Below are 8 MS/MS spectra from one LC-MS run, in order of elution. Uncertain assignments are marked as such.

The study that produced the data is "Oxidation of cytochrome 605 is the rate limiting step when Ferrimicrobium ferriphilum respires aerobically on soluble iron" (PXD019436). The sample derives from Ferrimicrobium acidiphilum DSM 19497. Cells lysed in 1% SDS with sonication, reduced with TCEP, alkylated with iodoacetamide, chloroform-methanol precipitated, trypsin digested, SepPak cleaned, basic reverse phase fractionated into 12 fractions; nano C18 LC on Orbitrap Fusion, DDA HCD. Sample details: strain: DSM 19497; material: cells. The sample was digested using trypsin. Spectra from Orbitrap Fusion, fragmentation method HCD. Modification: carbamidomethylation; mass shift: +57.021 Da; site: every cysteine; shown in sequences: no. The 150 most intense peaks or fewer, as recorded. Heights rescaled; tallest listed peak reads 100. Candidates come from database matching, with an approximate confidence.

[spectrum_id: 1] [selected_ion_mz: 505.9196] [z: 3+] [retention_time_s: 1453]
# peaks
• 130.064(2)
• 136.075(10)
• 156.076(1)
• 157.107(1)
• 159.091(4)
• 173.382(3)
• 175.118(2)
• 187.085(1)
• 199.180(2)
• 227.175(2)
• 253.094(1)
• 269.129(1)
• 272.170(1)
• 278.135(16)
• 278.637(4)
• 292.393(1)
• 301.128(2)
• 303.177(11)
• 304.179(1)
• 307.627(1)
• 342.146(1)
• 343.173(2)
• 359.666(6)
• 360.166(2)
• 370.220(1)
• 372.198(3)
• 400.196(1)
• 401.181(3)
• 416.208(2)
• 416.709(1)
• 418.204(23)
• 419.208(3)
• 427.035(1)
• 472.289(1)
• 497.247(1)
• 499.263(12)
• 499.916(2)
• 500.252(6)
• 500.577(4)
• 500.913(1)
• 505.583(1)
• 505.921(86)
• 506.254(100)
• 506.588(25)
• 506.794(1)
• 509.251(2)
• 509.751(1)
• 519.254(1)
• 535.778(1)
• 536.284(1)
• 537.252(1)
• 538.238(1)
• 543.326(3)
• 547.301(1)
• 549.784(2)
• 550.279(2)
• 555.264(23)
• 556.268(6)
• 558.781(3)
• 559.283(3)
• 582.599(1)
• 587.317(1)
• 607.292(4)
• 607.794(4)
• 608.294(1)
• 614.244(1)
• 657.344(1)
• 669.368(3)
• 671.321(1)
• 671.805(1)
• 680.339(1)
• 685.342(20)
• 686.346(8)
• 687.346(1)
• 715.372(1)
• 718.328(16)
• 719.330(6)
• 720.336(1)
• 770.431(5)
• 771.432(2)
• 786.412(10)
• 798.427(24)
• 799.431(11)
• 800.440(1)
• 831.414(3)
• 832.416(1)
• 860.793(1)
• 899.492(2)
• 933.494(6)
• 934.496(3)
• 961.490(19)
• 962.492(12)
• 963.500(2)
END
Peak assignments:
y_1 +R: 175.118
y_3 +GA: 303.177
y_4 +N[+0.9840]: 418.204
y_5 +H: 555.264
y_5++: 278.135
y_6 +Y: 718.328
y_6++: 359.666
y_7 +L: 831.414
y_7++: 416.208
y_8++ +W: 509.251
b_3 +RNV: 370.220
b_4 +E: 499.263
b_5 +W: 685.342
b_5++: 343.173
b_6 +L: 798.427
b_7 +Y: 961.490
b_8++ +H: 549.784
b_9++ +N[+0.9840]: 607.292
b_11++ +GA: 671.321
y_1-H2O: 157.107
y_4-H2O: 400.196
y_4-NH3: 401.181
y_5-NH3: 538.238
y_11-NH3++: 671.805
a_5: 657.344
a_6: 770.431
a_7: 933.494
prec-H2O+++: 499.916
prec+++: 505.921
HN[+0.9840] internal: 253.094
YH internal: 301.128
immonium Y: 136.075
immonium W: 159.091
y_5++ M+1: 278.637
y_3 M+1: 304.179
y_6++ M+1: 360.166
y_7++ M+1: 416.709
y_4 M+1: 419.208
prec+++ M+1: 506.254
prec+++ M+2: 506.588
y_8++ M+1: 509.751
y_5 M+1: 556.268
b_9++ M+1: 607.794
b_9++ M+2: 608.294
b_5 M+1: 686.346
b_5 M+2: 687.346
y_6 M+1: 719.330
y_6 M+2: 720.336
a_6 M+1: 771.432
b_6 M+1: 799.431
b_6 M+2: 800.440
y_7 M+1: 832.416
a_7 M+1: 934.496
b_7 M+1: 962.492
b_7 M+2: 963.500
Best hit: RNVEWLYHN[+0.9840]GAR, 0.99

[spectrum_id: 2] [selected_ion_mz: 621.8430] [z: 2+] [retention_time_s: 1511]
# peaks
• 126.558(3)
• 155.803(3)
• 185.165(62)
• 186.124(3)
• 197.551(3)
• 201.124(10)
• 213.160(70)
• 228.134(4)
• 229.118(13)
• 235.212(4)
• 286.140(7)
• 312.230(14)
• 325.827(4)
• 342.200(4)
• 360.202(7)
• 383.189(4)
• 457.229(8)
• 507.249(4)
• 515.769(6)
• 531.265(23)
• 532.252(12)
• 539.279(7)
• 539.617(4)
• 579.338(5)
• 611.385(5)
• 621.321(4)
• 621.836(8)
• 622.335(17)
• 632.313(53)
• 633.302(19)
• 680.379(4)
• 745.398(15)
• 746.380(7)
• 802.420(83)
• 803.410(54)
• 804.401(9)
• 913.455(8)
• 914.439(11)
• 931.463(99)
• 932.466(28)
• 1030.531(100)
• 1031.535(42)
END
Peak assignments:
y_3 +QGR: 360.202
y_5 +GN: 531.265
y_6 +T: 632.313
y_7 +L: 745.398
y_8 +G: 802.420
y_9 +Q[+0.9840]: 931.463
y_10 +V: 1030.531
y_10++: 515.769
b_2 +VI: 213.160
b_3 +V: 312.230
b_6 +Q[+0.9840]GL: 611.385
y_9-H2O: 913.455
y_9-NH3: 914.439
y_9-H2O++: 457.229
a_2: 185.165
VQ[+0.9840]-CO internal: 201.124
VQ[+0.9840] internal: 229.118
VQ[+0.9840]G internal: 286.140
y_9 M+1: 932.466
y_10 M+1: 1031.535
Best hit: VIVQ[+0.9840]GLTGNQGR, 0.95

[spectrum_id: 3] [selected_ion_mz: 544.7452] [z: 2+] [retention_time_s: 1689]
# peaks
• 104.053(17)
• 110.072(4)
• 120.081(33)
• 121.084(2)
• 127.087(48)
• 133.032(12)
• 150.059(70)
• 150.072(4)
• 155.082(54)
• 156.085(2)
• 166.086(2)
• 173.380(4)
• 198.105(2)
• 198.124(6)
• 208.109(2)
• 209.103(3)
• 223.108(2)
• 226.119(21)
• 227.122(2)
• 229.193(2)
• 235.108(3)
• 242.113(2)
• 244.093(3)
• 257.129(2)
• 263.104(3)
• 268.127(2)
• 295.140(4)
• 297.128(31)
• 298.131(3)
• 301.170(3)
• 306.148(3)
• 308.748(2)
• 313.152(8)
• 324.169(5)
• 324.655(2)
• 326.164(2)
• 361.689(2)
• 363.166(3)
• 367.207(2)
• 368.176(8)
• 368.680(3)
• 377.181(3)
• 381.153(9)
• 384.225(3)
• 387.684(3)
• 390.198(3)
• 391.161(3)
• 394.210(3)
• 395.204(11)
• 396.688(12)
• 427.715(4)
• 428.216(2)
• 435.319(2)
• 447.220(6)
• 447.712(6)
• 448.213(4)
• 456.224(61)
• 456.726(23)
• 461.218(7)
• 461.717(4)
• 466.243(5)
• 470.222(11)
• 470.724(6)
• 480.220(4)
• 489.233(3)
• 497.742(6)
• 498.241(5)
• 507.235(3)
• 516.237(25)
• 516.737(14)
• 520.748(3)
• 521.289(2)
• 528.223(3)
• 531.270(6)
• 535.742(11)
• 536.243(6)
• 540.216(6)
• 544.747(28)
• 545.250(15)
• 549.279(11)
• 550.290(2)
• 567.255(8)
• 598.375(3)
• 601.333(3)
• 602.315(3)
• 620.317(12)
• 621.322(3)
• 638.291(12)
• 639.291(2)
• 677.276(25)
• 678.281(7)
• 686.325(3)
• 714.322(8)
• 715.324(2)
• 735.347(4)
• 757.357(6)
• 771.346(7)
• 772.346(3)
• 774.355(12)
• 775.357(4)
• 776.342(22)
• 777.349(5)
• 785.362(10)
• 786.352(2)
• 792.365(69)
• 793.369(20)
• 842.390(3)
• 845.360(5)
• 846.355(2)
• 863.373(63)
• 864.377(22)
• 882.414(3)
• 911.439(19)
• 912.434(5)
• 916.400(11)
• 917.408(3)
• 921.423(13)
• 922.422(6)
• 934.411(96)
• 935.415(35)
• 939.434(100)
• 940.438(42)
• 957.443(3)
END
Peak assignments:
y_1 +M: 150.059
y_2 +F: 297.128
y_5 +AGD: 540.216
y_6 +H: 677.276
y_7 +V: 776.342
y_8 +S: 863.373
y_9 +A: 934.411
y_10++ +P: 516.237
b_2 +GP: 155.082
b_3 +A: 226.119
b_4 +S: 313.152
b_6 +VH: 549.279
b_7 +A: 620.317
b_9 +GD: 792.365
b_9++: 396.688
b_10 +F: 939.434
b_10++: 470.222
y_8-H2O: 845.360
y_9-H2O: 916.400
y_10-H2O++: 507.235
b_3-H2O: 208.109
b_4-H2O: 295.140
b_5-H2O: 394.210
b_6-H2O: 531.270
b_9-H2O: 774.355
b_9-H2O++: 387.684
b_10-H2O: 921.423
b_10-H2O++: 461.218
a_2: 127.087
a_3: 198.124
a_10: 911.439
prec-H2O++: 535.742
prec++: 544.747
HA internal: 209.103
DF-CO internal: 235.108
AGD internal: 244.093
DF internal: 263.104
SVH internal: 324.169
HAGD internal: 381.153
AGDF internal: 391.161
ASVH internal: 395.204
immonium M: 104.053
immonium H: 110.072
immonium F: 120.081
immonium F M+1: 121.084
b_2 M+1: 156.085
b_3 M+1: 227.122
y_2 M+1: 298.131
b_10-H2O++ M+1: 461.717
b_10++ M+1: 470.724
y_10++ M+1: 516.737
prec-H2O++ M+1: 536.243
prec++ M+1: 545.250
b_7 M+1: 621.322
y_6 M+1: 678.281
b_9-H2O M+1: 775.357
y_7 M+1: 777.349
b_9 M+1: 793.369
y_8 M+1: 864.377
a_10 M+1: 912.434
y_9-H2O M+1: 917.408
b_10-H2O M+1: 922.422
y_9 M+1: 935.415
b_10 M+1: 940.438
Best hit: GPASVHAGDFM, 0.99

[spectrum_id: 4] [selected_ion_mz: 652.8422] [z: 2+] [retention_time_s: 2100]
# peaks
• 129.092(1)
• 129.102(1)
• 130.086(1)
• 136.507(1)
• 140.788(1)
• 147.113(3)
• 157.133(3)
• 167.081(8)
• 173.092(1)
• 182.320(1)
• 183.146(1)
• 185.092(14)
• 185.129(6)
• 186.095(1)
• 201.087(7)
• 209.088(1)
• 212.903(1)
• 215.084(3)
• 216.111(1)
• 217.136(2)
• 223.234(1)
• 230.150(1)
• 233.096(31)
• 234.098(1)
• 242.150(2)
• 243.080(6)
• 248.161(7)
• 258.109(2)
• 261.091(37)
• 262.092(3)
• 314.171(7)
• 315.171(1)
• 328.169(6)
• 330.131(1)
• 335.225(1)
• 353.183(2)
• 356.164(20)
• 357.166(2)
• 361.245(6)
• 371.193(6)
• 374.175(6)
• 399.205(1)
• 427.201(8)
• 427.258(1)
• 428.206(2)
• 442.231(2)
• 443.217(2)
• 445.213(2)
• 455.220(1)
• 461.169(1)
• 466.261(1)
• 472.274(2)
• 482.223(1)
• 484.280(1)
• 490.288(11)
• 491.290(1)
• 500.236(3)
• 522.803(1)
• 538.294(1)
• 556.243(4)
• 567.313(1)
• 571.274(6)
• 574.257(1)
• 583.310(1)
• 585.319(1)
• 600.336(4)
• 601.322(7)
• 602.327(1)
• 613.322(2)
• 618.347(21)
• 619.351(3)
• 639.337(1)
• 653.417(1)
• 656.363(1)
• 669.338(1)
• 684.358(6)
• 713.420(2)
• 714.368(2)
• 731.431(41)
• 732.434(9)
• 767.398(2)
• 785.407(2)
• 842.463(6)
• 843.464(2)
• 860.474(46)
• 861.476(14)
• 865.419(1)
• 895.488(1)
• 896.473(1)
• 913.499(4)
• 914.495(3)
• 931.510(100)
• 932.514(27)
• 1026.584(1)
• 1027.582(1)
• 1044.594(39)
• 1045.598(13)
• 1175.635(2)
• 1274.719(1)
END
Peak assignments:
y_1 +K: 147.113
y_2 +T: 248.161
y_3 +L: 361.245
y_4 +E: 490.288
y_5 +Q: 618.347
y_6 +I: 731.431
y_7 +E: 860.474
y_8 +A: 931.510
y_8++: 466.261
y_9 +I: 1044.594
y_9++: 522.803
y_10 +M: 1175.635
b_2 +EM: 261.091
b_3 +I: 374.175
b_4 +A: 445.213
b_5 +E: 574.257
y_1-H2O: 129.102
y_1-NH3: 130.086
y_2-H2O: 230.150
y_4-H2O: 472.274
y_5-H2O: 600.336
y_5-NH3: 601.322
y_6-H2O: 713.420
y_7-H2O: 842.463
y_8-H2O: 913.499
y_9-H2O: 1026.584
b_2-H2O: 243.080
b_3-H2O: 356.164
b_4-H2O: 427.201
b_5-H2O: 556.243
a_2: 233.096
IA-CO internal: 157.133
AE-CO internal: 173.092
IA internal: 185.129
AE internal: 201.087
IQ internal: 242.150
QE internal: 258.109
IAE internal: 314.171
EIQ-H2O internal: 353.183
EIQ internal: 371.193
IAEI internal: 427.258
AEIQ internal: 442.231
IQEL internal: 484.280
EIQE internal: 500.236
a_2 M+1: 234.098
b_2 M+1: 262.092
IAE internal M+1: 315.171
b_3-H2O M+1: 357.166
b_4-H2O M+1: 428.206
y_4 M+1: 491.290
y_5-NH3 M+1: 602.327
y_5 M+1: 619.351
y_6 M+1: 732.434
y_7-H2O M+1: 843.464
y_7 M+1: 861.476
y_8-H2O M+1: 914.495
y_8 M+1: 932.514
y_9-H2O M+1: 1027.582
y_9 M+1: 1045.598
Best hit: EMIAEIQELTK, 0.99

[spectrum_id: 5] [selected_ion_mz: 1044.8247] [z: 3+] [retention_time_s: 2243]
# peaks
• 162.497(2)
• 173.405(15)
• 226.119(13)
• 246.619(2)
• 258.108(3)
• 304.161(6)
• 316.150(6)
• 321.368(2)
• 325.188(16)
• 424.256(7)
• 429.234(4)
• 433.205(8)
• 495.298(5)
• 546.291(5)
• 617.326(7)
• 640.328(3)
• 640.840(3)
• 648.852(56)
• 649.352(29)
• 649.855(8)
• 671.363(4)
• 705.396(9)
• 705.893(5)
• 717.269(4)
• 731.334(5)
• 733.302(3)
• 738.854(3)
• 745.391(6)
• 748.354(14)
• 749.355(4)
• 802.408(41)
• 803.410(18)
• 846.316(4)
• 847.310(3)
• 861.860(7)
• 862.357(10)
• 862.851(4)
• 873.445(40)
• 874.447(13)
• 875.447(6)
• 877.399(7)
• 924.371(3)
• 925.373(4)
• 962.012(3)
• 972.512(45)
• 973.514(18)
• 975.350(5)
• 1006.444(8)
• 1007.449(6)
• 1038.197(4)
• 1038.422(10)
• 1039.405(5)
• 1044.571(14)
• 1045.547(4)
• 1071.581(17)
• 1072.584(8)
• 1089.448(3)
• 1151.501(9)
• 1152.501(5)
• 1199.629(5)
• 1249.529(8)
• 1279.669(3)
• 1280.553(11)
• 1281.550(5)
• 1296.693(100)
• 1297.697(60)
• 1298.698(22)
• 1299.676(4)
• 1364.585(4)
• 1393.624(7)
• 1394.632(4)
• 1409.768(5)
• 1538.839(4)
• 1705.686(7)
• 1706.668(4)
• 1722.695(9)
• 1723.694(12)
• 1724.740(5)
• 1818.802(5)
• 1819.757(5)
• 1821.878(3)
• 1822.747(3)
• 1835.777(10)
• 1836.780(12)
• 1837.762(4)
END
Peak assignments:
y_2 +ER: 304.161
y_3 +E: 433.205
y_4 +L: 546.291
y_5 +A: 617.326
y_6 +Q: 745.391
y_7 +G: 802.408
y_8 +A: 873.445
y_9 +V: 972.512
y_10 +V: 1071.581
y_11 +Q: 1199.629
y_12 +P: 1296.693
y_12++: 648.852
y_13 +L: 1409.768
y_13++: 705.396
y_14 +E: 1538.839
b_6: 748.354
b_7 +E: 877.399
b_8 +E: 1006.444
b_10 +NE: 1249.529
b_14: 1722.695
b_15 +L: 1835.777
y_12-NH3: 1279.669
y_12-NH3++: 640.328
b_6-NH3: 731.334
b_14-NH3: 1705.686
PQ internal: 226.119
QE internal: 258.108
PQV internal: 325.188
PQVV internal: 424.256
y_12++ M+1: 649.352
y_12++ M+2: 649.855
y_13++ M+1: 705.893
b_6 M+1: 749.355
y_7 M+1: 803.410
y_8 M+1: 874.447
y_8 M+2: 875.447
y_9 M+1: 973.514
b_8 M+1: 1007.449
y_10 M+1: 1072.584
y_12 M+1: 1297.697
y_12 M+2: 1298.698
b_14 M+1: 1723.694
b_15 M+1: 1836.780
Best hit: IYQ[+0.9840]ENVEENEDTQELPQVVAGQALEER picked at isotope +1, 0.85

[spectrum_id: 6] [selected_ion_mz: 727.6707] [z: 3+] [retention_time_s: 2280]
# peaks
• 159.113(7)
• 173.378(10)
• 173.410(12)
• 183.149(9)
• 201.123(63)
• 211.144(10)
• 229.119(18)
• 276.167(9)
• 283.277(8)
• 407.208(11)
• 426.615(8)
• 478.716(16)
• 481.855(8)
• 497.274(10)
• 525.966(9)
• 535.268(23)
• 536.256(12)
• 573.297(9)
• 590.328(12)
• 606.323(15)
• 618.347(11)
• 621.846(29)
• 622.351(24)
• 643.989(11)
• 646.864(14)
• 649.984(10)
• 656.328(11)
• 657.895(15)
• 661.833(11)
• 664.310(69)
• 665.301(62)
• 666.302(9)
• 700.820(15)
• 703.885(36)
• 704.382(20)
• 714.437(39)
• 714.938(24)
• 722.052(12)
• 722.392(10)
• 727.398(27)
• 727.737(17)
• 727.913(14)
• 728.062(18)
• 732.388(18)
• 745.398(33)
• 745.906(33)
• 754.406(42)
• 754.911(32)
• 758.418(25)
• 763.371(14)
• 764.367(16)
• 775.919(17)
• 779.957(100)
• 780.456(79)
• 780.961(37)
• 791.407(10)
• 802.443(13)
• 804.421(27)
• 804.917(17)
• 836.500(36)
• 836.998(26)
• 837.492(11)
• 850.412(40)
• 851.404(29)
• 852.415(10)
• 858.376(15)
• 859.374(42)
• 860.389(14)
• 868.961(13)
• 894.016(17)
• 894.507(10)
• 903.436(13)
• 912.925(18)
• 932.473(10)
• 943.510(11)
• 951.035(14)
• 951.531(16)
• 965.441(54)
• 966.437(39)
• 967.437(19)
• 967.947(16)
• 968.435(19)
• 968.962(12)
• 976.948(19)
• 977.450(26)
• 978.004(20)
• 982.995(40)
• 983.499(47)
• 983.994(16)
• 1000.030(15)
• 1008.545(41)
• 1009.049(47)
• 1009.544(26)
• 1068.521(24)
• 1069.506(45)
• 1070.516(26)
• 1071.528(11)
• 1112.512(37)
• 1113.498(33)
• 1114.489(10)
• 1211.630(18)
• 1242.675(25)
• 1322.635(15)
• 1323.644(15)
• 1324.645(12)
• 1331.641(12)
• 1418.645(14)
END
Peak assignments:
y_2 +TR: 276.167
y_3 +M: 407.208
y_4 +Q: 535.268
y_5 +E: 664.310
y_6 +V: 763.371
y_7 +S: 850.412
y_8 +D: 965.441
y_9 +F: 1112.512
y_11 +PL: 1322.635
y_11++: 661.833
y_16++: 976.948
b_2 +DL: 229.119
b_7: 859.374
b_8++ +P: 478.716
b_9 +L: 1069.506
b_12 +FDS: 1418.645
y_15-H2O++: 903.436
b_12-H2O++: 700.820
a_2: 201.123
y_8 M+1: 966.437
y_8 M+2: 967.437
y_8 M+3: 968.435
y_16++ M+1: 977.450
b_9 M+1: 1070.516
b_9 M+2: 1071.528
y_11 M+1: 1323.644
y_11 M+2: 1324.645
Best hit: DLQ[+0.9840]EDKEPLFDSVEQMTR, 0.60

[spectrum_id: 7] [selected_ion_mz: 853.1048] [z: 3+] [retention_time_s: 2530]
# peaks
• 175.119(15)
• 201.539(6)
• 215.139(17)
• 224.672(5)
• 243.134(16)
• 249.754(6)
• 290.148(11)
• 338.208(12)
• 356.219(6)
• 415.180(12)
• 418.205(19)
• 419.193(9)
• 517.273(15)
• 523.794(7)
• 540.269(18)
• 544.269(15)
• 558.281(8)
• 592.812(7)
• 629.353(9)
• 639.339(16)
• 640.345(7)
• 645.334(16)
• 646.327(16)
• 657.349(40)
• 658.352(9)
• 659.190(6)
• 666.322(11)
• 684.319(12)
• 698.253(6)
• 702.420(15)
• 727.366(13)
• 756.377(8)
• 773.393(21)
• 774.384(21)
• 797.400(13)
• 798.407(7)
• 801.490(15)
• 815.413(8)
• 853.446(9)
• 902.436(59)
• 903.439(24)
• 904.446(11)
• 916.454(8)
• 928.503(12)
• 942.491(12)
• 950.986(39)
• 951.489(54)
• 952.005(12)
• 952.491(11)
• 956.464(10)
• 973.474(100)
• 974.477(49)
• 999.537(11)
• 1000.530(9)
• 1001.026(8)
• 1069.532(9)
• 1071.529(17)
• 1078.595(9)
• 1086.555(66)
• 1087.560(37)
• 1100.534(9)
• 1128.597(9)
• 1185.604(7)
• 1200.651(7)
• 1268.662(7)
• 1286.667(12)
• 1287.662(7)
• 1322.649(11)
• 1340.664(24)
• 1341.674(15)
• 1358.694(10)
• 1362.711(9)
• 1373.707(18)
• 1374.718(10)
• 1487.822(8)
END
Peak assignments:
y_1 +R: 175.119
y_2 +D: 290.148
y_3 +Q: 418.205
y_4 +V: 517.273
y_5 +Q: 645.334
y_6 +Q: 773.393
y_7 +Q[+0.9840]: 902.436
y_8 +A: 973.474
y_9 +L: 1086.555
y_11 +SI: 1286.667
y_12 +S: 1373.707
y_17++: 950.986
b_2 +EL: 243.134
b_3 +L: 356.219
b_5 +SD: 558.281
b_6 +V: 657.349
b_10: 1071.529
y_6-NH3: 756.377
y_9-NH3: 1069.532
y_11-H2O: 1268.662
b_3-H2O: 338.208
b_5-H2O: 540.269
b_6-H2O: 639.339
b_13-H2O: 1340.664
a_2: 215.139
a_6: 629.353
PTTD internal: 415.180
b_6-H2O M+1: 640.345
b_6 M+1: 658.352
y_7 M+1: 903.439
y_7 M+2: 904.446
y_17++ M+1: 951.489
y_8 M+1: 974.477
y_9 M+1: 1087.560
y_11 M+1: 1287.662
b_13-H2O M+1: 1341.674
y_12 M+1: 1374.718
Best hit: ELLSDVPTTDLSSILAQ[+0.9840]QQVQDR, 0.80; else ELLSDVPTTDLSSILAQQ[+0.9840]QVQDR, 0.15

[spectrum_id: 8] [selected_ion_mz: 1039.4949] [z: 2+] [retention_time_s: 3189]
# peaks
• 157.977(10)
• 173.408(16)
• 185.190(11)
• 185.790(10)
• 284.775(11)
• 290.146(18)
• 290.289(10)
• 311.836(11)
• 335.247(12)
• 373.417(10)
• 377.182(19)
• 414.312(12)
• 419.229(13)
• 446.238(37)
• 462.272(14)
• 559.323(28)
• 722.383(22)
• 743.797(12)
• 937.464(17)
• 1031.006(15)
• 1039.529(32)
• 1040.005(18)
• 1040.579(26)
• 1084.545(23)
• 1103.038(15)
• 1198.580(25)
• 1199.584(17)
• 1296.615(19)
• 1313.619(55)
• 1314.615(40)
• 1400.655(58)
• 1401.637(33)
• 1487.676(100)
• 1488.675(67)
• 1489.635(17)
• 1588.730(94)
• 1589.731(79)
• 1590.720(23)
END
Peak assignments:
y_2 +DR: 290.146
y_4 +GV: 446.238
y_5 +L: 559.323
y_6 +Y: 722.383
y_8 +NT: 937.464
y_9 +F: 1084.545
y_10 +N: 1198.580
y_11 +N[+0.9840]: 1313.619
y_12 +S: 1400.655
y_13 +S: 1487.676
y_14 +T: 1588.730
b_4: 377.182
TFGL internal: 419.229
y_10 M+1: 1199.584
y_11 M+1: 1314.615
y_13 M+1: 1488.675
y_14 M+1: 1589.731
Best hit: ATFGLTSSN[+0.9840]NFNTYLGVDR, 0.90; else ATFGLTSSNN[+0.9840]FNTYLGVDR, 0.05